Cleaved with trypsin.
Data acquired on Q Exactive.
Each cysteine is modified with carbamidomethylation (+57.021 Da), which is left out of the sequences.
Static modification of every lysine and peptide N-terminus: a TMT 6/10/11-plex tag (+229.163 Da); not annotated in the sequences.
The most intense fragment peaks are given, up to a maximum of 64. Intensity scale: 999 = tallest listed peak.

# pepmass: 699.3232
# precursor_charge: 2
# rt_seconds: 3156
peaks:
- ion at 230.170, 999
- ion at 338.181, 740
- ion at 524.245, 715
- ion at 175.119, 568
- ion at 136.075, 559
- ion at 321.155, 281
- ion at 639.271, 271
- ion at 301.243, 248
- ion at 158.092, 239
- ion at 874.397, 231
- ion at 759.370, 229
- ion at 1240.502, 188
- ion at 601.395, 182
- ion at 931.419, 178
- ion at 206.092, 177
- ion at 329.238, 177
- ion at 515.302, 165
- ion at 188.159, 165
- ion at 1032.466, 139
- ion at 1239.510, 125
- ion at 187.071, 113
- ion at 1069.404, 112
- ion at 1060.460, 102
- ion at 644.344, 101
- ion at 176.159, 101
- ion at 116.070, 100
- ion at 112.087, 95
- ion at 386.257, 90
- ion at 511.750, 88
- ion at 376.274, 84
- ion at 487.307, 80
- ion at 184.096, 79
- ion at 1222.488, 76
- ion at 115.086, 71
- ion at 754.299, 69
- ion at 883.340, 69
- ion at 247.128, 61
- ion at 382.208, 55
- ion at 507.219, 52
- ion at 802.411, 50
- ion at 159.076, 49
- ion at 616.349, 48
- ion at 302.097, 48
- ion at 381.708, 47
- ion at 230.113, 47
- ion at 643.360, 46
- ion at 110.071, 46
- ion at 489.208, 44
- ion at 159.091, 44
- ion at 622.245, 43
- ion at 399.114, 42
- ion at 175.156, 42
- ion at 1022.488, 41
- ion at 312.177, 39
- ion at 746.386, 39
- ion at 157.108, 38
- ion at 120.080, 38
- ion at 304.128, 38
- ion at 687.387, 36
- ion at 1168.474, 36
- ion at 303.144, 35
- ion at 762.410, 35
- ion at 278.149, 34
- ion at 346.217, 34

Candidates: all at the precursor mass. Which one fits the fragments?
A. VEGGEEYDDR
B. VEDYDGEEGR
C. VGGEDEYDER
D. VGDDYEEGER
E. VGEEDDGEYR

The answer is E, VGEEDDGEYR. Matched b and y fragment ions: 5 for A, 3 for B, 4 for C, 4 for D and 15 for E.

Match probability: 99%
Fragment assignments:
230.170  intact tag
338.181  y2
524.245  y4
175.119  y1
136.075  immonium Y
321.155  y2-17
639.271  y5
301.243  a1
158.092  y1-17
874.397  b6
759.370  b5
931.419  b7
329.238  b1
515.302  b3
1032.466  a8
187.071  int. GE
1069.404  y9
1060.460  b8
644.344  b4
112.087  immonium R-17
386.257  b2
487.307  a3
754.299  y6
883.340  y7
507.219  y4-17
159.076  int. GE-28
616.349  a4
302.097  int. DGE
622.245  y5-17
157.108  y1-18